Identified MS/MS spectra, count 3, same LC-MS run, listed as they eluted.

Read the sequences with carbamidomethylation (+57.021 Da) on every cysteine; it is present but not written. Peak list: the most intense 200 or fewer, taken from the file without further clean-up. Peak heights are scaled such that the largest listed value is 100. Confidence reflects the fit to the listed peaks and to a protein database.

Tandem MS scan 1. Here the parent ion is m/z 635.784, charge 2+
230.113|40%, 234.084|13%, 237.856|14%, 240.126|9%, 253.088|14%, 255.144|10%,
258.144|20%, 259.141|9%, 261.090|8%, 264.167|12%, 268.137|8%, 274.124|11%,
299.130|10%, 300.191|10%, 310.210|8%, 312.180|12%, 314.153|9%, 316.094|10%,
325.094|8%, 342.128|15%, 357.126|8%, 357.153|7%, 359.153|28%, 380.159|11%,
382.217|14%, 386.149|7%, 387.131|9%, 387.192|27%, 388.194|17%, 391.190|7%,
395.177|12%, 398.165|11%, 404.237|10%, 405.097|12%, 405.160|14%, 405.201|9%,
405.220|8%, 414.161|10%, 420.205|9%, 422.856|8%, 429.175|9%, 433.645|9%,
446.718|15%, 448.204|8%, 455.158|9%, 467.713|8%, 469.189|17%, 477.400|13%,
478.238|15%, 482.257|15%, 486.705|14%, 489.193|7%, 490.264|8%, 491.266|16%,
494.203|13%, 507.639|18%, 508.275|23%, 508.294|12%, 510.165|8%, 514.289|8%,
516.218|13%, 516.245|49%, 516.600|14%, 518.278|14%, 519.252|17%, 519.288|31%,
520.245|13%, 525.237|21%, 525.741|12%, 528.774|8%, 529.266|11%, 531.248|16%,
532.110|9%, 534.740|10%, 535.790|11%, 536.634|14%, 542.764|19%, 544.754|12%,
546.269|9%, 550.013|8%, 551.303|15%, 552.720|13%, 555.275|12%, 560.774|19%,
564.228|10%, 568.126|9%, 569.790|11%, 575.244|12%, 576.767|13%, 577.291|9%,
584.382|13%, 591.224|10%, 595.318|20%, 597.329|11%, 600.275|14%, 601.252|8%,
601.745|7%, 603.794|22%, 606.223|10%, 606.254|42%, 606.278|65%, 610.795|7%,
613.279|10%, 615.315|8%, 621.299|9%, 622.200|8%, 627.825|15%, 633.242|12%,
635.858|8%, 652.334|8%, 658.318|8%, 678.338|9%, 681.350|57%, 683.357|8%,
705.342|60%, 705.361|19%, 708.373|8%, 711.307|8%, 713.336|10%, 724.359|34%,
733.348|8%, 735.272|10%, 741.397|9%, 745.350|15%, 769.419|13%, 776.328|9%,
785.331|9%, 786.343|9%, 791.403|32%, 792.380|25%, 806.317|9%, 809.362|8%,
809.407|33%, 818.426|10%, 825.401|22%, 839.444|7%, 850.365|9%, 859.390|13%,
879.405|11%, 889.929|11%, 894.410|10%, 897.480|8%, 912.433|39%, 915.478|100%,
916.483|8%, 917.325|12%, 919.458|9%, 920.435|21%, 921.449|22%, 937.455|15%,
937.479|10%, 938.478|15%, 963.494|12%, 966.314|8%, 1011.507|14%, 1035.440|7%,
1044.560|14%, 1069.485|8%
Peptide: DAM(ox)QQYLEEK
Assignment confidence: probable
Matched intensity: 13%; Protein match: Transmembrane GTPase fzo1 (fzo1, Q9USY7)
What each peak is:
y(3) 405.201
y(4) 518.278
y(5) 681.350
y(6) 809.407
y(7) 937.455
y(2)-H2O 258.144
y(3)-H2O 387.192
y(6)-H2O 791.403
y(6)-NH3 792.380
y(7)-H2O 919.458
y(7)-NH3 920.435
b(3)-H2O 316.094
b(4)-CH4SO 398.165
b(6)-H2O 735.272

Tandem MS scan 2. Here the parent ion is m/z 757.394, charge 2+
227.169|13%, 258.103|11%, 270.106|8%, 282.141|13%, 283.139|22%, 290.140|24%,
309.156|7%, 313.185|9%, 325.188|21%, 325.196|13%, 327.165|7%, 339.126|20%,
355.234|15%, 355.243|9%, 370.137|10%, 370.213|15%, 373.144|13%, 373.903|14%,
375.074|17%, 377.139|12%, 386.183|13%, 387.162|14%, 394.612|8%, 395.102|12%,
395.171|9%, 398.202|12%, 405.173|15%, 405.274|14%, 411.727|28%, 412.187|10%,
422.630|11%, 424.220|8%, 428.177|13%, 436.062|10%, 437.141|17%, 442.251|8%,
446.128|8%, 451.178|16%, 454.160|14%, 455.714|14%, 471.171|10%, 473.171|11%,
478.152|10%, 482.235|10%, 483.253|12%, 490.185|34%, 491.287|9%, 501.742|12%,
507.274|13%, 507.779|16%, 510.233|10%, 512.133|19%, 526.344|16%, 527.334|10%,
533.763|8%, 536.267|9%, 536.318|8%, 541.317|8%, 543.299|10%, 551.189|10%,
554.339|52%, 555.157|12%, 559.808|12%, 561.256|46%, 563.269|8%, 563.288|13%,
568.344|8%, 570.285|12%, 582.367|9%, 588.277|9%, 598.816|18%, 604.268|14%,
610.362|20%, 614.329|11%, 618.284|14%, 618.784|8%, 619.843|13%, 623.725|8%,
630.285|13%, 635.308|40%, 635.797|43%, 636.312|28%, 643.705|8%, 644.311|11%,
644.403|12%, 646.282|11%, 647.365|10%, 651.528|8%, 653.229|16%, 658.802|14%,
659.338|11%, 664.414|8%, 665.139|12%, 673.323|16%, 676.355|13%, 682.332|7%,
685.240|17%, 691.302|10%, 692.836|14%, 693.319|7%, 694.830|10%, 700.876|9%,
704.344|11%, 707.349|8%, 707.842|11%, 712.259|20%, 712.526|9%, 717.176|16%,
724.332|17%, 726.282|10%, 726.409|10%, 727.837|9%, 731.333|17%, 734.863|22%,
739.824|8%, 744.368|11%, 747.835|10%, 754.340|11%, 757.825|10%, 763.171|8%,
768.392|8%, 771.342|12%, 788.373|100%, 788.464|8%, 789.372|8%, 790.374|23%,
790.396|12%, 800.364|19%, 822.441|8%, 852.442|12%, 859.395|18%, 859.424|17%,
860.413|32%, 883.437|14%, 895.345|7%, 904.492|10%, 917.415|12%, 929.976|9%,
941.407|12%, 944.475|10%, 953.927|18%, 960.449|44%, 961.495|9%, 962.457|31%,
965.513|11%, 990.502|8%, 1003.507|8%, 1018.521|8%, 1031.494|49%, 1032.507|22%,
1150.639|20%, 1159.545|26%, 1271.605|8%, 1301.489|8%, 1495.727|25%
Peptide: LIQQATAPENLCR
Assignment confidence: confident
Matched intensity: 20%; Protein match: Serine/threonine-protein kinase tor1 (tor1, O14356)
What each peak is:
y(6) 788.373
y(7) 859.395
y(8) 960.449
y(9) 1031.494
y(10) 1159.545
y(11)++ 644.311
b(3) 355.234
b(5) 554.339
b(7) 726.409
y(6)-NH3 771.342
y(6)-NH3++ 386.183
y(11)-H2O++ 635.308
y(11)-NH3++ 635.797
b(5)-H2O 536.318
y(6) M+1 789.372

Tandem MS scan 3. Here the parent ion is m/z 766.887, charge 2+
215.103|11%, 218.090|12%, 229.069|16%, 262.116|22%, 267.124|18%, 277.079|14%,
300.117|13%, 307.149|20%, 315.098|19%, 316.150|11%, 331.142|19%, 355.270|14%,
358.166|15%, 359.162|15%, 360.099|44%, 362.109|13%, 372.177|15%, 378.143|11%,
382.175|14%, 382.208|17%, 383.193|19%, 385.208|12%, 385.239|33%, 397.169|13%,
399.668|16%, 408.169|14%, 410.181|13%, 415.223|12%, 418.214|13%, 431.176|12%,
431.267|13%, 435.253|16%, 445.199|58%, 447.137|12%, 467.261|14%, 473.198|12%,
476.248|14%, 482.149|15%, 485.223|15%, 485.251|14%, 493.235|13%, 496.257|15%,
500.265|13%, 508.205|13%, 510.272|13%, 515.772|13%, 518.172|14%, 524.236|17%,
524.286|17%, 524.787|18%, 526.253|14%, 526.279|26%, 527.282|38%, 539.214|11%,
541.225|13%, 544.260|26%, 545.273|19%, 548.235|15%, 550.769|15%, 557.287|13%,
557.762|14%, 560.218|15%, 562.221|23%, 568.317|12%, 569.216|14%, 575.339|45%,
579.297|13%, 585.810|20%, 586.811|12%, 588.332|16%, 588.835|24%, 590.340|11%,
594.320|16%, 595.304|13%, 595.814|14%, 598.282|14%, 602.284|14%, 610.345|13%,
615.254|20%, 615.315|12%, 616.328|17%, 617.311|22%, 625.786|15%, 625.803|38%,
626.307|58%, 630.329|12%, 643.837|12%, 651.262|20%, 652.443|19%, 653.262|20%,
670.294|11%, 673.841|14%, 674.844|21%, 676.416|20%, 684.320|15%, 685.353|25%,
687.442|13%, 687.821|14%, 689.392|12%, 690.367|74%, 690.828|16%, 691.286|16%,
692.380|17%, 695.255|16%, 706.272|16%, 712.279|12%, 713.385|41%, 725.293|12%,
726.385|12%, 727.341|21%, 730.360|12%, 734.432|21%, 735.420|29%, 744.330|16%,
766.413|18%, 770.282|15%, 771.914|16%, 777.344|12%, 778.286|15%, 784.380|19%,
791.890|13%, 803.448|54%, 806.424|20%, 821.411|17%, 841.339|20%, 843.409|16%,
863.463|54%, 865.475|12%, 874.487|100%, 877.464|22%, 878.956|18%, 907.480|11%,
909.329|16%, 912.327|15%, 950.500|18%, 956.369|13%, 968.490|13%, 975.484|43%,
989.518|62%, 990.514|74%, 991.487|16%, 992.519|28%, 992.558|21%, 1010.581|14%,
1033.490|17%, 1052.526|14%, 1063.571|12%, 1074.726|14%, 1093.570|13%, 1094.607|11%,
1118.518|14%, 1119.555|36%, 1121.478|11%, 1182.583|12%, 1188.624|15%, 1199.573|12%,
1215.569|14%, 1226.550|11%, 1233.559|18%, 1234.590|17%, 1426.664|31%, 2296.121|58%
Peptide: VSLDEDALDSDIIK
Assignment confidence: probable
Matched intensity: 16%; Protein match: 5'-3' exoribonuclease 1 (exo2, P40383)
What each peak is:
y(5) 575.339
y(6) 690.367
y(7) 803.448
y(8) 874.487
y(9) 989.518
y(12)++ 673.841
b(4) 415.223
b(5) 544.260
b(8) 843.409
y(3)-H2O 355.270
y(11)-H2O 1215.569
b(5)-H2O 526.253
y(9) M+1 990.514

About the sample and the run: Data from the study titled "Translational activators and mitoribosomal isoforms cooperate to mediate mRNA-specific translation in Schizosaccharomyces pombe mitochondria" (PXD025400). organism=Schizosaccharomyces pombe 927. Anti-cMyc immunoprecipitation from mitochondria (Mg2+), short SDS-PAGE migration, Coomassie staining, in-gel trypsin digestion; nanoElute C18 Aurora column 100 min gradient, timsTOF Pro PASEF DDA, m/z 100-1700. Digestion protease: trypsin. Spectra from timsTOF Pro.